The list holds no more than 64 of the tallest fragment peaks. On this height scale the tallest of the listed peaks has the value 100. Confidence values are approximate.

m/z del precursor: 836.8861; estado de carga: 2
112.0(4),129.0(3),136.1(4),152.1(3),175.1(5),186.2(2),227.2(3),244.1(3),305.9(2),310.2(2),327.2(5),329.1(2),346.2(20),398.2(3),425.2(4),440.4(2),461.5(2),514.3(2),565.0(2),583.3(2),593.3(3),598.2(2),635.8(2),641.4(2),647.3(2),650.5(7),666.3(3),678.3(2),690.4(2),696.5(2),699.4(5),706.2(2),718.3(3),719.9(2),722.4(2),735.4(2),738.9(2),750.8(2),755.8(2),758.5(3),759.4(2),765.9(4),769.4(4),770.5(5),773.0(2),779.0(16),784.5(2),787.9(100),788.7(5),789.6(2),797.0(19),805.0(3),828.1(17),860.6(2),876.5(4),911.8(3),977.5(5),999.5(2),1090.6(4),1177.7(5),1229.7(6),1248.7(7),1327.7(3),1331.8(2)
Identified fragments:
  175.1 y1 +R
  346.2 y3 +GN
  718.3 y7
  876.5 y9 +SA
  977.5 y10 +T
  1090.6 y11 +L
  1177.7 y12 +S
  1248.7 y13 +A
  244.1 b2 +SR
  425.2 b3 +T(ph)
  1327.7 b13
  1331.8 y14-H3PO4
  227.2 b2-NH3
  327.2 b3-H3PO4
  398.2 b4-H3PO4
  678.3 b6-H2O
  699.4 b7-H3PO4
  1229.7 b13-H3PO4
  769.4 a7
  787.9 prec-H3PO4++
  828.1 prec-H2O++
Peptide: SRT(ph)ASLTSAASVDGNR (98%)
Mods: phosphorylation on T3
Monoisotopic mass: 1671.7577 Da
Intensity explained: 60%
From protein: Protein NDRG2 (NDRG2, Q9UN36)
Protein's organism: Homo sapiens

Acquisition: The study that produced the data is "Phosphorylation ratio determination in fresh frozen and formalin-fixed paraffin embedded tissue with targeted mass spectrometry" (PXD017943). Species: Homo sapiens. Sample conditions: material: fresh frozen brain tissue; clinical group: glioblastoma multiforme. Data were collected on Orbitrap Fusion Lumos. Fragment tolerance: 0.5 m/z.